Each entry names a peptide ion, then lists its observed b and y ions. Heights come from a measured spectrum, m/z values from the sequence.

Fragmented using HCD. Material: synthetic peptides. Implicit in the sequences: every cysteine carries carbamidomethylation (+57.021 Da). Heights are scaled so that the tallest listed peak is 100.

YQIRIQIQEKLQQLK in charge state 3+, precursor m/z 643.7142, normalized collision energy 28
147.113 (100) y1
260.197 (36) y2
292.129 (30) b2
379.250 (13) y6 2+
401.732 (18) b6 2+
561.314 (14) b4
586.825 (24) b9 2+
629.398 (22) y5
674.398 (18) b5
707.414 (18) b11 2+
771.444 (23) b12 2+
802.457 (50) b6
819.507 (44) y13 2+
835.473 (13) b13 2+
883.536 (19) y14 2+
886.536 (21) y7
892.015 (20) b14 2+
915.541 (29) b7
1043.600 (15) b8
1172.642 (18) b9

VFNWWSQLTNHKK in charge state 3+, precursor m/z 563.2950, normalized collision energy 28
147.113 (4) y1
247.144 (23) b2
275.208 (3) y2
361.187 (7) b3
370.724 (1) y6 2+
412.267 (3) y3
434.754 (1) y7 2+
478.270 (8) y8 2+
526.310 (3) y4
547.266 (1) b4
571.309 (22) y9 2+
627.357 (8) y5
664.349 (27) y10 2+
721.370 (100) y11 2+
733.346 (1) b5
740.441 (7) y6
794.905 (47) y12 2+
868.500 (3) y7
955.532 (12) y8
1141.611 (9) y9

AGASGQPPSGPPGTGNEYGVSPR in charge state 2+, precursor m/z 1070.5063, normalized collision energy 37
129.066 (4) b2
175.119 (5) y1
200.103 (5) b3
272.172 (10) y2
287.135 (8) b4
344.156 (7) b5
359.204 (13) y3
472.215 (5) b6
515.294 (9) y5
569.268 (4) b7
617.297 (8) y12 2+
665.823 (38) y13 2+
666.321 (12) b8
678.357 (18) y6
694.334 (6) y14 2+
786.376 (20) y16 2+
807.400 (5) y7
810.374 (2) b10
834.902 (100) y17 2+
921.442 (3) y8
978.464 (16) y9
1061.501 (2) b13
1079.512 (6) y10
1136.533 (12) y11
1233.586 (36) y12
1330.639 (31) y13
1387.660 (24) y14
1474.692 (17) y15
1571.745 (28) y16
1668.798 (37) y17

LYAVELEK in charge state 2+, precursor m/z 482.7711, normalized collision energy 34
147.113 (16) y1
276.155 (12) y2
277.155 (21) b2
348.192 (4) b3
389.239 (21) y3
518.282 (18) y4
576.303 (2) b5
617.350 (18) y5
688.388 (100) y6
689.387 (27) b6
851.451 (33) y7

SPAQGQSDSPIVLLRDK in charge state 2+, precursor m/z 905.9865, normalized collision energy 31
147.113 (11) y1
185.092 (38) b2
256.129 (30) b3
384.188 (52) b4
418.241 (25) y3
441.209 (14) b5
531.325 (41) y4
569.268 (27) b6
644.409 (62) y5
656.300 (9) b7
685.886 (5) y12 2+
714.396 (22) y13 2+
743.477 (29) y6
771.327 (35) b8
775.420 (5) b15 2+
778.426 (42) y14 2+
813.944 (54) y15 2+
832.934 (24) b16 2+
858.359 (11) b9
862.471 (79) y16 2+
953.614 (72) y8
1040.646 (100) y9
1068.496 (11) b11
1155.673 (37) y10
1167.564 (17) b12
1242.705 (83) y11
1280.648 (6) b13
1370.764 (25) y12
1427.785 (92) y13
1555.844 (7) y14
1626.881 (24) y15

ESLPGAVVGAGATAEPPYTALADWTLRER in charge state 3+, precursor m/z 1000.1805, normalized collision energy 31
175.119 (13) y1
217.082 (9) b2
304.162 (3) y2
330.166 (2) b3
430.741 (9) y6 2+
460.263 (1) y3
484.240 (1) b5
488.254 (1) y7 2+
523.773 (1) y8 2+
555.277 (5) b6
573.347 (1) y4
654.346 (5) b7
666.357 (1) y11 2+
674.394 (2) y5
747.889 (1) y12 2+
753.414 (1) b8
796.415 (2) y13 2+
844.941 (94) y14 2+
860.474 (38) y6
909.463 (6) y15 2+
944.981 (12) y16 2+
975.501 (2) y7
995.505 (23) y17 2+
1031.024 (13) y18 2+
1046.538 (1) y8
1059.534 (44) y19 2+
1095.053 (20) y20 2+
1123.564 (100) y21 2+
1159.622 (1) y9
1173.098 (63) y22 2+
1222.632 (24) y23 2+
1230.659 (1) y10
1258.151 (4) y24 2+
1286.661 (8) y25 2+
1335.188 (25) y26 2+
1591.823 (1) y13
1688.875 (6) y14

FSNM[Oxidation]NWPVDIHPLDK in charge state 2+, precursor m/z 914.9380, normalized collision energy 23
147.113 (4) y1
262.140 (4) y2
375.224 (3) y3
472.277 (57) y4
496.186 (7) b4
609.336 (18) y5
610.229 (8) b5
610.327 (4) y10 2+
722.420 (19) y6
740.866 (3) y12 2+
796.308 (24) b6
797.888 (5) y13 2+
837.446 (15) y7
841.404 (4) y14 2+
841.885 (15) b14 2+
992.429 (5) b8
1033.568 (100) y9
1107.456 (5) b9
1219.647 (15) y10
1333.690 (7) y11
1357.599 (19) b11

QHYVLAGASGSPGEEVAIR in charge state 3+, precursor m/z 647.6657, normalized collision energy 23
175.119 (3) y1
288.203 (1) y2
359.240 (6) y3
385.203 (3) b7 2+
420.722 (14) b8 2+
435.738 (100) y8 2+
458.309 (2) y4
464.238 (11) b9 2+
479.254 (14) y9 2+
492.749 (8) b10 2+
507.764 (2) y10 2+
528.257 (8) b4
536.265 (16) b11 2+
551.280 (7) y11 2+
641.341 (16) b5
712.378 (9) b6
769.399 (9) b7
773.415 (13) y7
840.436 (17) b8
870.468 (92) y8
927.468 (3) b9
957.500 (8) y9
984.490 (6) b10
1014.521 (14) y10
1071.522 (19) b11
1101.553 (5) y11

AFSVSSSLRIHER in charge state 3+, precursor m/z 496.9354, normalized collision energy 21
175.119 (1) y1
219.113 (14) b2
306.145 (4) b3
405.213 (1) b4
455.764 (1) y7 2+
492.245 (1) b5
499.281 (3) y8 2+
542.797 (17) y9 2+
592.331 (13) y10 2+
593.322 (2) b11 2+
635.847 (100) y11 2+
709.381 (4) y12 2+

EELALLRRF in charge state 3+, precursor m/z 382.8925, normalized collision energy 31
166.086 (3) y1
296.190 (9) y4 2+
352.732 (24) y5 2+
388.250 (100) y6 2+
444.793 (86) y7 2+
509.314 (15) y8 2+

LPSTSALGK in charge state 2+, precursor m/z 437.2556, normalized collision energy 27
147.113 (11) y1
204.134 (3) y2
211.144 (11) b2
298.176 (4) b3
317.218 (2) y3
380.714 (100) y8 2+
576.335 (7) y6
663.367 (29) y7
760.420 (25) y8

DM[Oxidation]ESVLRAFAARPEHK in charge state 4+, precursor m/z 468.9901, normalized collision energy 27
147.113 (18) y1
207.111 (2) y3 2+
263.070 (16) b2
284.172 (5) y2
392.112 (3) b3
394.888 (4) y10 3+
404.725 (2) y7 2+
413.214 (1) y3
432.583 (8) y11 3+
465.605 (9) y12 3+
478.259 (3) y8 2+
494.616 (48) y13 3+
510.267 (3) y4
513.778 (3) y9 2+
537.630 (100) y14 3+
576.283 (3) b15 3+
586.642 (3) y15 3+
737.405 (2) y6
741.420 (2) y13 2+
795.391 (3) b14 2+

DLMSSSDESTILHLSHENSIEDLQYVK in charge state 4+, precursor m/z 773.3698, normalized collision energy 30
147.113 (16) y1
229.118 (100) b2
246.181 (10) y2
360.159 (14) b3
409.245 (14) y3
537.303 (7) y4
650.387 (18) y5
737.862 (11) y12 2+
765.414 (9) y6
781.378 (11) y13 2+
824.075 (4) y21 3+
837.920 (21) y14 2+
853.085 (20) y22 3+
882.096 (26) y23 3+
894.457 (23) y7
906.450 (42) y15 2+
911.107 (38) y24 3+
949.099 (9) b25 3+
954.787 (17) y25 3+
962.992 (33) y16 2+
1007.541 (4) y8
1019.534 (11) y17 2+
1070.058 (21) y18 2+
1094.573 (11) y9
1113.574 (38) y19 2+
1163.529 (3) b21 2+
1178.095 (11) y20 2+
1208.616 (12) y10
1235.608 (14) y21 2+
1279.125 (17) y22 2+
1322.641 (9) y23 2+
1337.658 (4) y11
1366.156 (3) y24 2+
1561.749 (3) y13